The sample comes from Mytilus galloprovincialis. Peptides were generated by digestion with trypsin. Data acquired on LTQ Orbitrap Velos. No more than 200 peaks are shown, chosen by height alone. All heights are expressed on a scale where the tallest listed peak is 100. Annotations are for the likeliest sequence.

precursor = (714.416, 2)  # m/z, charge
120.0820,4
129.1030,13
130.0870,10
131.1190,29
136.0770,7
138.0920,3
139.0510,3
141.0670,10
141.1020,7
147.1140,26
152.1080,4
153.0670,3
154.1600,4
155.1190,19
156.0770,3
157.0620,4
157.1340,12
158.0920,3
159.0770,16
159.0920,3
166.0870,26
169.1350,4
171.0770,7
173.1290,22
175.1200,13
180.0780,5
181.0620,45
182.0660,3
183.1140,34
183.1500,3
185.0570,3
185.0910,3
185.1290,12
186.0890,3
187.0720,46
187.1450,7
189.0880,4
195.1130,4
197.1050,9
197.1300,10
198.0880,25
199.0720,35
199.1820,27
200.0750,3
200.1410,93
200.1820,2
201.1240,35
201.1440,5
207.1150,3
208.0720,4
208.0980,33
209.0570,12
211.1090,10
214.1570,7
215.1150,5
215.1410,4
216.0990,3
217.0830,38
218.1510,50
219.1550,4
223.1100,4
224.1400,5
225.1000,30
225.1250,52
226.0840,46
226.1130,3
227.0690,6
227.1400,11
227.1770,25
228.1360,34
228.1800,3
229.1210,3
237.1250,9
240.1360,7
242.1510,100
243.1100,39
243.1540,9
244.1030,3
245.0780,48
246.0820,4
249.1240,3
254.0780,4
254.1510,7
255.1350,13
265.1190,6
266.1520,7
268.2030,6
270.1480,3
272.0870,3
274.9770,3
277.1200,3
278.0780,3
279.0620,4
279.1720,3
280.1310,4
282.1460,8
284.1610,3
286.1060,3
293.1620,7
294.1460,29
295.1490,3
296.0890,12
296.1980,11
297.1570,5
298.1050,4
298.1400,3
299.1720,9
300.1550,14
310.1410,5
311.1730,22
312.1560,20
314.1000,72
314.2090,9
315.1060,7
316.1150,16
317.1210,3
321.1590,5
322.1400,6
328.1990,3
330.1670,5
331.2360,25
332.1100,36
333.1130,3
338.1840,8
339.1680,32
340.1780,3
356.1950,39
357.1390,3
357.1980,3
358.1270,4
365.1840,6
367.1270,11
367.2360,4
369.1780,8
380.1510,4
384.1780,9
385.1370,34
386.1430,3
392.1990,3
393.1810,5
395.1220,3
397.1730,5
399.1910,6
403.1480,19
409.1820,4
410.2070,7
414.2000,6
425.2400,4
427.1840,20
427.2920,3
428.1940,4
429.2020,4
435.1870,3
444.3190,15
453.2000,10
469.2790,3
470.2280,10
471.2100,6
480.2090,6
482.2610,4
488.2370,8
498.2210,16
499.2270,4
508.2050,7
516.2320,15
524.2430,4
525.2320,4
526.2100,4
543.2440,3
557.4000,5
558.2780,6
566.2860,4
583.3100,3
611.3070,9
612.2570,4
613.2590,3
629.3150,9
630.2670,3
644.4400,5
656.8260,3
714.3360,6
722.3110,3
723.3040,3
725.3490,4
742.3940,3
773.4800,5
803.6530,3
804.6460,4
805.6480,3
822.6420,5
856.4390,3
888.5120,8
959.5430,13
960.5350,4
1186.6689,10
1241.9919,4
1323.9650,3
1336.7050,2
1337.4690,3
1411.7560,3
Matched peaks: 147.1140 [y1 +K], 218.1510 [y2 +A], 331.2360 [y3 +L], 444.3190 [y4 +L], 557.4000 [y5 +L], 644.4400 [y6 +S], 773.4800 [y7 +E], 888.5120 [y8 +D], 959.5430 [y9 +A], 1186.6689 [y11 +NI], 242.1510 [b2 +IQ], 356.1950 [b3 +N], 469.2790 [b4 +I], 129.1030 [y1-18], 130.0870 [y1-17], 200.1410 [y2-18], 201.1240 [y2-17], 314.2090 [y3-17], 427.2920 [y4-17], 224.1400 [b2-18], 225.1250 [b2-17], 338.1840 [b3-18], 339.1680 [b3-17], 214.1570 [a2], 328.1990 [a3], 298.1050 [int(ADE-18)], 299.1720 [int(NIA)], 300.1550 [int(IAD)], 312.1560 [int(ESL-18)], 314.1000 [int(DES-18)], 316.1150 [int(ADE)], 330.1670 [int(ESL)], 332.1100 [int(DES)], 403.1480 [int(ADES)], 414.2000 [int(NIAD)], 429.2020 [int(IADE)], 201.1440 [y2-18 iso1], 219.1550 [y2 iso1], 243.1540 [b2 iso1], 315.1060 [int(DES-18) iso1], 317.1210 [int(ADE) iso1], 333.1130 [int(DES) iso1], 357.1980 [b3 iso1]
Rank 1: IQNIADESLLLAK
Est. probability: 99%
Chemical formula: C63H110N16O21; Calculated monoisotopic mass: 1426.8031 Da; Cleavages seen: 11 of 12; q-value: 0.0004; Stretches of unproven order: I1-Q2